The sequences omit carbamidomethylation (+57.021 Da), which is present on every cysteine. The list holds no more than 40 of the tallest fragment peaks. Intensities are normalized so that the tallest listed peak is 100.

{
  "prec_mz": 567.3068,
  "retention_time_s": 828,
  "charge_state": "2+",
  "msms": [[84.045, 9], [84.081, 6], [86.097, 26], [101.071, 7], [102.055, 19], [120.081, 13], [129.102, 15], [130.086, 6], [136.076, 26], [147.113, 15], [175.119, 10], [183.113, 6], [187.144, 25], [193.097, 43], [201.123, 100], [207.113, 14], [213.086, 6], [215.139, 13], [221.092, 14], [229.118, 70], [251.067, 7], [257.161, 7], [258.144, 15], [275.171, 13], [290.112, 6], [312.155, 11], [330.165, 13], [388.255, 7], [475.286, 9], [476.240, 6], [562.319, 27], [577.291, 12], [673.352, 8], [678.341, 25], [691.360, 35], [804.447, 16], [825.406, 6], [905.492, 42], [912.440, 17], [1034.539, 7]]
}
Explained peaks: [(147.113, "y1 +K"), (275.171, "y2 +Q"), (388.255, "y3 +L"), (475.286, "y4 +S"), (562.319, "y5 +S"), (691.360, "y6 +E"), (804.447, "y7 +L"), (905.492, "y8 +T"), (1034.539, "y9 +E"), (229.118, "b2 +VE"), (330.165, "b3 +T"), (129.102, "y1-H2O"), (130.086, "y1-NH3"), (257.161, "y2-H2O"), (258.144, "y2-NH3"), (673.352, "y6-H2O"), (312.155, "b3-H2O"), (201.123, "a2"), (187.144, "int. TL-CO"), (215.139, "int. TL"), (84.045, "immonium E-H2O"), (84.081, "immonium K-NH3"), (86.097, "immonium L/I"), (101.071, "immonium Q"), (102.055, "immonium E")]
Interpretation: VETLESSLQK
Posterior probability: 99%
Elemental formula: C48H84N12O19
Theoretical neutral mass: 1132.5976 Da
Error: +1.3 ppm
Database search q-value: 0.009
Observed mass: 1132.599 Da
Residues whose order the peaks leave open: none

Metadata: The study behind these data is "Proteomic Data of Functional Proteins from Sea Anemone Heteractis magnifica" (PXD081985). The sample: organism: Heteractis magnifica; material: tentacle tissue. Proteolytic enzyme: trypsin. Recorded with HCD fragmentation (instrument: Q Exactive).